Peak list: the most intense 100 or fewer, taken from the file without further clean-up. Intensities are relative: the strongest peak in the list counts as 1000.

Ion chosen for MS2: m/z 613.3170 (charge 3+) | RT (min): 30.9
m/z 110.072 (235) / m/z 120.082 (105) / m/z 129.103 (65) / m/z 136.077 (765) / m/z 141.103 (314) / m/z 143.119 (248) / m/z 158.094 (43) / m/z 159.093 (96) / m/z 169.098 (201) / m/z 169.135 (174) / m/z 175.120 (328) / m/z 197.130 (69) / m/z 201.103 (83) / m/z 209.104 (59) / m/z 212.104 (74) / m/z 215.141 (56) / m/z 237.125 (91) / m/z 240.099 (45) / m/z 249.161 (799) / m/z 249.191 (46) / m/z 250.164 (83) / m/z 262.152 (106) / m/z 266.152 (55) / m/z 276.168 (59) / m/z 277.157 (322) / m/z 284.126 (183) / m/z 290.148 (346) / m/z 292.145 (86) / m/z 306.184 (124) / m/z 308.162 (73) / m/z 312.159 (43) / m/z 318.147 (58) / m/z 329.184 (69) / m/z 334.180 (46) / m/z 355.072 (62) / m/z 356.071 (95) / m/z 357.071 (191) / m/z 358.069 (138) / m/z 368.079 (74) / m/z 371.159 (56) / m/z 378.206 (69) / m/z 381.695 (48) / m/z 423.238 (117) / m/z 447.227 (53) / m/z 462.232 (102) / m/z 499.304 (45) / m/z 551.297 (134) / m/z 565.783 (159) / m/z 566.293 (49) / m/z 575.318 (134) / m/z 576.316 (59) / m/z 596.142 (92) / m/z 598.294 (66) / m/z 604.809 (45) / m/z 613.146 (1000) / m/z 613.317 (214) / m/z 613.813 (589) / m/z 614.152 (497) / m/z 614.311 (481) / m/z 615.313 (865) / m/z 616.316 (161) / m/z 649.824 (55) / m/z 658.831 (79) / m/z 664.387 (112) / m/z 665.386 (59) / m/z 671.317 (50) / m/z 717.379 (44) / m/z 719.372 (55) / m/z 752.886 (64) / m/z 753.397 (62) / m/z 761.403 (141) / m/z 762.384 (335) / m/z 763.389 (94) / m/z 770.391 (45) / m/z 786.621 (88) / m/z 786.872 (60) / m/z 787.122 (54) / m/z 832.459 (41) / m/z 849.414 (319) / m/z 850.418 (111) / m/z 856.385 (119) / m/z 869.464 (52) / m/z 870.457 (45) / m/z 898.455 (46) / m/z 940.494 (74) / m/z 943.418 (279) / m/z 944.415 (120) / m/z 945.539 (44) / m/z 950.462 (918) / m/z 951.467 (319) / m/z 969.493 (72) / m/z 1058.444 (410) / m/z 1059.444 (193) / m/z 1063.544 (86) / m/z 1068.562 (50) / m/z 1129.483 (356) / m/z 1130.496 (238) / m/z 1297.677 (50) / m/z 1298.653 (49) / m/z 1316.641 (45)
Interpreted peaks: immonium H (110.072) | immonium Y (136.077) | a1 (143.119) | y1-NH3 (158.094) | immonium W (159.093) | y1 (175.120) | y2 (262.152) | a2 (306.184) | b2 (334.180) | y4 (462.232) | y5 (575.318) | y5 M+1 (576.316) | precursor+++ (613.317) | b5 (671.317) | y12++ (717.379) | y13++ (752.886) | y6 (761.403) | b6 (770.391) | b7 (869.464) | y7 (898.455) | b8 (940.494) | y8 (969.493) | y9 (1068.562)
ID: [+57.0215]-LYAHEVVAHWIAESR
Confidence: weak, 55%
Also possible: LYAH[+57.0215]EVVAHWIAESR (very weak, 5%)
Positional isomers that this scan does not fully resolve.

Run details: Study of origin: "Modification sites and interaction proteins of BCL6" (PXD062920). The sample analysed here came from Homo sapiens. Sample conditions: material: BCL6 immunocomplex gel band; extract: BCL6 immunoprecipitation, in-gel trypsin digest; treatment: bait: BCL6. The digesting enzyme was trypsin. Fragmentation was carried out by HCD, with Orbitrap Fusion Lumos as the instrument.